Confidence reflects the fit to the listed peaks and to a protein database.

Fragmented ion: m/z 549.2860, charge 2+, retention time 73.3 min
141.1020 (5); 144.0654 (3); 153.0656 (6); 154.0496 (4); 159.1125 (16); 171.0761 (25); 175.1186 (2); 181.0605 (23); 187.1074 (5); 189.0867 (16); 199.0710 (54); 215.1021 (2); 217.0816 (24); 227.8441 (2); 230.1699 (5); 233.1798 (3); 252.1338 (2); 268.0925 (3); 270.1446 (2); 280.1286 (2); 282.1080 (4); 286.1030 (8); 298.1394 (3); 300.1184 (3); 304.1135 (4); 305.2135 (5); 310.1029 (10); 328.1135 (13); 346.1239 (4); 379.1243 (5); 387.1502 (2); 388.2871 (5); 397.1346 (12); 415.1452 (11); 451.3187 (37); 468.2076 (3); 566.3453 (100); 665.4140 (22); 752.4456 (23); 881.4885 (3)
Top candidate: ESESVDK(+304.21)
Estimated confidence: very strong, 99%
Other candidates: none in contention
Mods: a TMTpro tag on K7 | Monoisotopic mass: 1096.5573 Da | Intensity explained: 72% | Backbone bonds with an ion: 5 of 6 | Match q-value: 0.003 | Species: Homo sapiens | Residues the ladder does not order: E1-S2
Identified fragments: SV-CO internal = 159.1125, SV internal = 187.1074, a2 = 189.0867, b2-H2O = 199.0710, VD internal = 215.1021, b2 = 217.0816, SES-H2O internal = 286.1030, SES internal = 304.1135, whole tag = 305.2135, b3-H2O = 328.1135, b3 = 346.1239, b4-H2O = 415.1452, y1 = 451.3187, y2 = 566.3453, y3 = 665.4140, y4 = 752.4456, y5 = 881.4885

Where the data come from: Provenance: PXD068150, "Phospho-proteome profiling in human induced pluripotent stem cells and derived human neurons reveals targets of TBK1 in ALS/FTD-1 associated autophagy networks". Sample from Homo sapiens. Cell pellets lysed in guanidine HCl, reduced, alkylated, LysC/trypsin digested, TMTpro 18-plex labelled and pooled; TiO2 phosphopeptide enrichment with flow-through kept; high-pH reversed-phase fractionation; Orbitrap LC-MS/MS with HCD MS2. Conditions of this sample: method: TMTpro 18-plex, Orbitrap HCD MS2. Enzymatic digestion was performed using trypsin. Ions fragmented via HCD.